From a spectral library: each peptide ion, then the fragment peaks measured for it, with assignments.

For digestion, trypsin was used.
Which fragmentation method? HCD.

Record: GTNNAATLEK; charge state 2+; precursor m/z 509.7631
102.948 [13]
105.660 [14]
110.071 [75]
113.071 [20]
120.081 [29]
127.232 [10]
129.102 [49] y1-H2O
130.086 [29] y1-NH3
131.082 [29] a2
136.075 [22]
141.066 [21] b2-H2O
147.113 [67] y1
154.180 [11]
156.077 [26]
157.134 [21]
159.077 [38] b2
175.119 [35]
178.670 [13]
185.129 [19]
212.067 [13]
227.276 [100]
229.092 [12] int NN
258.145 [33] y2-H2O
274.141 [13]
276.155 [36] y2
300.129 [15] int NNA
359.239 [14]
389.239 [28] y3
391.021 [10]
413.179 [13]
445.266 [13]
485.130 [14]
490.288 [35] y4
561.328 [58] y5
632.361 [32] y6
643.327 [13]
668.671 [11]
746.406 [26] y7
790.410 [21]
833.411 [22]
845.396 [16]
860.443 [26] y8
973.464 [13]
Certainty: near certain, 99%